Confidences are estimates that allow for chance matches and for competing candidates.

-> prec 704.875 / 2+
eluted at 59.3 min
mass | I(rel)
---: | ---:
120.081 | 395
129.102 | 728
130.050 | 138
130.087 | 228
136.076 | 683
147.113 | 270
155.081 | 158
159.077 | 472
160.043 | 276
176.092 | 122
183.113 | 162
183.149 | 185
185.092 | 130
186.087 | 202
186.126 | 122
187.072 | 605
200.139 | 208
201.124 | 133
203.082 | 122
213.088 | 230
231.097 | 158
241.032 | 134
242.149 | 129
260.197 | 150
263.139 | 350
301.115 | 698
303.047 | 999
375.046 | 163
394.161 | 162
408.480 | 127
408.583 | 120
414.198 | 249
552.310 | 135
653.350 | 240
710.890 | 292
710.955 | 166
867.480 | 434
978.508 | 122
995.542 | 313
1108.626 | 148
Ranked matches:
* DANLQTLTEYLK, probability 0.99
Modified residues: none | Molecular formula: C62H101N15O22 | Monoisotopic mass: 1407.7246 Da | Explained intensity: 57% | Backbone bonds with an ion: 7 of 11 | From protein: Exportin-2 (CSE1L, P55060)
Explained peaks:
| m/z | ion |
|---|---|
| 129.102 | y1-H2O |
| 130.087 | y1-NH3 |
| 136.076 | immonium Y |
| 147.113 | y1 |
| 159.077 | a2 |
| 186.087 | AN internal |
| 187.072 | b2 |
| 213.088 | TE-H2O internal |
| 231.097 | TE internal |
| 242.149 | LQ internal |
| 260.197 | y2 |
| 301.115 | b3 |
| 394.161 | TEY internal |
| 414.198 | b4 |
| 653.350 | y5 |
| 867.480 | y7 |
| 978.508 | y8-NH3 |
| 995.542 | y8 |
| 1108.626 | y9 |

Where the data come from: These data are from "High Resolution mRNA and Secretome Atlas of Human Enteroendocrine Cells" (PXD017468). Taxon: Homo sapiens. Sample details: material: organoid conditioned medium; treatment: forskolin; dose: 10 µM; time: 24 h secretion after 5 days differentiation; extract: 10 kDa filtrate, endogenous peptides. Proteins were digested with trypsin. Spectra were acquired by HCD fragmentation; the instrument was Q Exactive HF.